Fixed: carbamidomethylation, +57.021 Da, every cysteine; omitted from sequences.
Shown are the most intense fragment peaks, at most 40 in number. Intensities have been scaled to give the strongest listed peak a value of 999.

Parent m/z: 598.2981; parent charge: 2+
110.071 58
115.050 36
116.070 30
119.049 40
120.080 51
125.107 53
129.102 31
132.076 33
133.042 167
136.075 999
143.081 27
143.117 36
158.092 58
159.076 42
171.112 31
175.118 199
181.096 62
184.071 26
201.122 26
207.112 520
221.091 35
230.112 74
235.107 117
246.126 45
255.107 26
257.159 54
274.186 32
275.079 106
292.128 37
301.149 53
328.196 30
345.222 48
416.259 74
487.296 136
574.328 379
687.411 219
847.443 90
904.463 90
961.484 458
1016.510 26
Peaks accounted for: {"y1 +R": 175.118, "y2 +V": 274.186, "y3 +A": 345.222, "y4 +A": 416.259, "y5 +A": 487.296, "y6 +S": 574.328, "y7 +L": 687.411, "y8 +C": 847.443, "y9 +G": 904.463, "y10 +G": 961.484, "b2 +AY": 235.107, "b3 +G": 292.128, "y1-17": 158.092, "y2-17": 257.159, "y3-17": 328.196, "a2": 207.112, "GG internal": 115.050, "AA internal": 143.081, "AV-28 internal": 143.117, "SA internal": 159.076, "AV internal": 171.112, "LS internal": 201.122, "YG internal": 221.091, "SAA internal": 230.112, "GGC internal": 275.079, "SAAA internal": 301.149, "Imm-C(cam)": 133.042, "Imm-Y": 136.075}
First choice: AYGGCLSAAAVR
Assignment confidence: 0.99
Mods: only the fixed ones | Chemical formula: C50H82N16O16S | Precursor error: +0.1 ppm | Observed mass: 1194.582 Da | Residues whose order the peaks leave open: A1-Y2

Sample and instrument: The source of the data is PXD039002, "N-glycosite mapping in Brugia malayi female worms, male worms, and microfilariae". Species of origin: Brugia malayi. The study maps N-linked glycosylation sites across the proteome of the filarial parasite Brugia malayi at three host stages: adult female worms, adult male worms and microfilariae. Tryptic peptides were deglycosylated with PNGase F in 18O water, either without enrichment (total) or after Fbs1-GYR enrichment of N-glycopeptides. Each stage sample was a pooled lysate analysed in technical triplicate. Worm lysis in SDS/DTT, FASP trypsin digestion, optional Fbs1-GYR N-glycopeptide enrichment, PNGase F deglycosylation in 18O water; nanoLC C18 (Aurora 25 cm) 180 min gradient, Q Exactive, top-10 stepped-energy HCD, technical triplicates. Sample conditions: material: microfilariae; time: microfilariae; treatment: PNGase F deglycosylation in 18O water; extract: total tryptic peptides (no enrichment). Digest: trypsin. Instrument: Q Exactive (fragmentation by HCD).